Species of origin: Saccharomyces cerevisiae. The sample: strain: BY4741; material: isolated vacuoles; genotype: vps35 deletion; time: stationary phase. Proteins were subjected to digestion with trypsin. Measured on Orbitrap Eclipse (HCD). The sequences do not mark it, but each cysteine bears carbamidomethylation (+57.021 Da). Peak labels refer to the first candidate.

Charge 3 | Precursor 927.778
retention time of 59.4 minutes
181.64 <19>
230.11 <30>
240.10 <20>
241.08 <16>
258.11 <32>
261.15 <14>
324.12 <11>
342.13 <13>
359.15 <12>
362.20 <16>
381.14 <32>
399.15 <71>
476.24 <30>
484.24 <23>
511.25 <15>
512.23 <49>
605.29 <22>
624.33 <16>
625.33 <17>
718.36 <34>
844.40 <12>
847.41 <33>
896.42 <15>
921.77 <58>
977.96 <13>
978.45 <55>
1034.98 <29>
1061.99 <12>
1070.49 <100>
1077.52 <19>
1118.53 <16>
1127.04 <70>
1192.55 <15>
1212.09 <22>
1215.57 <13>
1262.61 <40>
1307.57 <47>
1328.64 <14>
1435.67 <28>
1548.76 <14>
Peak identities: 261.15 -> y2 +NK | 362.20 -> y3 +T | 476.24 -> y4 +N | 605.29 -> y5 +E | 847.41 -> y7 +EL | 978.45 -> y8 +M | 1077.52 -> y9 +V | 1192.55 -> y10 +D | 1307.57 -> y11 +D | 1435.67 -> y12 +K | 1548.76 -> y13 +L | 896.42 -> y15^2+ +NE | 977.96 -> y16^2+ +Y | 1034.98 -> y17^2+ +N | 1070.49 -> y18^2+ +A | 1127.04 -> y19^2+ +I | 1212.09 -> y21^2+ +GL | 1262.61 -> y22^2+ +T | 258.11 -> b2 +QE | 359.15 -> b3 +T | 1061.99 -> y18-NH3^2+ | 1118.53 -> y19-NH3^2+ | 240.10 -> b2-H2O | 241.08 -> b2-NH3 | 342.13 -> b3-NH3 | 399.15 -> b4-NH3 | 511.25 -> b5-H2O | 512.23 -> b5-NH3 | 624.33 -> b6-H2O | 1215.57 -> b11-H2O | 1328.64 -> b12-H2O | 230.11 -> a2 | 921.77 -> parent-H2O^3+
Putative peptide: QETGLIANYNELKDDVMELENTNK [high]
PTMs: none
Intensity explained: 87%
Bond coverage: 18 of 23
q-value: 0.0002
From protein: Low-affinity phosphate transporter PHO91 (PHO91, P27514)
Residues: 91-114
Taxon: Saccharomyces cerevisiae
Precursor neutral mass: 2780.312 Da